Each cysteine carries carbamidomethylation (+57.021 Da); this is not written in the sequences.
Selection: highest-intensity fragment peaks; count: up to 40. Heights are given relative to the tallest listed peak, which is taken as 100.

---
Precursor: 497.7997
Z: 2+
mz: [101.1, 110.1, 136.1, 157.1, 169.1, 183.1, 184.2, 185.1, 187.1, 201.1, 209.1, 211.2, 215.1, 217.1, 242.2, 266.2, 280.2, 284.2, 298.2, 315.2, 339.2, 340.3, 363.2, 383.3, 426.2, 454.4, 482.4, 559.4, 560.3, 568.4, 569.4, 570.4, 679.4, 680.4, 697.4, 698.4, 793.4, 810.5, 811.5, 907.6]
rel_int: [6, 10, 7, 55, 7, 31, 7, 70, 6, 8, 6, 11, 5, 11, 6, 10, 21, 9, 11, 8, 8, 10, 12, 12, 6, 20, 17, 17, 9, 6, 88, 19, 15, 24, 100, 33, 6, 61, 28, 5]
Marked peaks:
a2	157.1
y1 or b2	185.1
y2-H2O	266.2
b3-H2O	280.2
y2	284.2
b3	298.2
y6-H2O++	340.3
y3	383.3
b4	426.2
y8++	454.4
y4	482.4
y5	569.4
y5 isotope	570.4
y6-H2O	679.4
y6-NH3	680.4
y6	697.4
y6 isotope	698.4
y7	810.5
y7 isotope	811.5
y8	907.6
Call: SPLQSVVVR[+10.0083]
Reliability: secure
PTMs: a heavy SILAC label on R9 | Chemical formula: C37[13C]6H77N9[15N]4O13 | Theoretical neutral mass: 993.5846 Da | Precursor error: +0.2 ppm | Share of listed intensity explained: 77% | Backbone bonds with an ion: 7 of 8 | Protein match: Thyroid hormone receptor-associated protein 3 (THRAP3, Q9Y2W1) | Taxon: Homo sapiens | Residues the ladder does not order: V8-R9

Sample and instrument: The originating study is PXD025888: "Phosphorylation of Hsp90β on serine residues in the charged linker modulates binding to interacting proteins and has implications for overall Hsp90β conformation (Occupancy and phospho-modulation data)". organism=Homo sapiens. What were the spectra measured on? Orbitrap Fusion. Low-resolution MS/MS; allow 0.5 m/z on fragment masses.